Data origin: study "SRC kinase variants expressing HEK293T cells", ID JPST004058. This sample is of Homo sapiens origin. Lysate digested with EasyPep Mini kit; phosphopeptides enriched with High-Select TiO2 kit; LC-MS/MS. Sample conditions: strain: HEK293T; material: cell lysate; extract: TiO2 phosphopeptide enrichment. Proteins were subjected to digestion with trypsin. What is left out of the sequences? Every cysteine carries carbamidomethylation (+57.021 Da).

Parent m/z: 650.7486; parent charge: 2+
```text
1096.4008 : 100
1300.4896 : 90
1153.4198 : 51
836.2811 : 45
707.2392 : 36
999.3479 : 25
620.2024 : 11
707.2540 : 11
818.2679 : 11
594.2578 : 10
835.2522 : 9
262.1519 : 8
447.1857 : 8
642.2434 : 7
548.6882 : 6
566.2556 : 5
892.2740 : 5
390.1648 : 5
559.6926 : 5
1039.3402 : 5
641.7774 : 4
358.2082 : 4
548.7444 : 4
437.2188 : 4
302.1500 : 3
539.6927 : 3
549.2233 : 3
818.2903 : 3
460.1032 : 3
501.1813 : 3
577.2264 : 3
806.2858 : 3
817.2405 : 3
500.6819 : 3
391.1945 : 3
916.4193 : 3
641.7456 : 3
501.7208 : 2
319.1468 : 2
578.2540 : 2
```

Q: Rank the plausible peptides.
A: FGPYESY(+79.97)DSR 99%

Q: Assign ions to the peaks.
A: 262.15 = y2 | 620.20 = y4 | 707.24 = y5 | 836.28 = y6 | 999.35 = y7 | 1096.40 = y8 | 1153.42 = y9 | 302.15 = b3 | 594.26 = b5 | 1039.34 = b8 | 818.27 = y6-H2O | 539.69 = y8-H2O 2+ | 641.75 = precursor-H2O 2+ | 642.24 = precursor-NH3 2+ | 1300.49 = precursor | 390.16 = internal-PYE | 447.19 = internal-GPYE | 835.25 = internal-PYESY(+79.97)D

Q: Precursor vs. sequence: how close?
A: That is an error of +1.3 ppm, since the calculated m/z is 650.7477.

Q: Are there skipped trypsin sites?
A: Zero.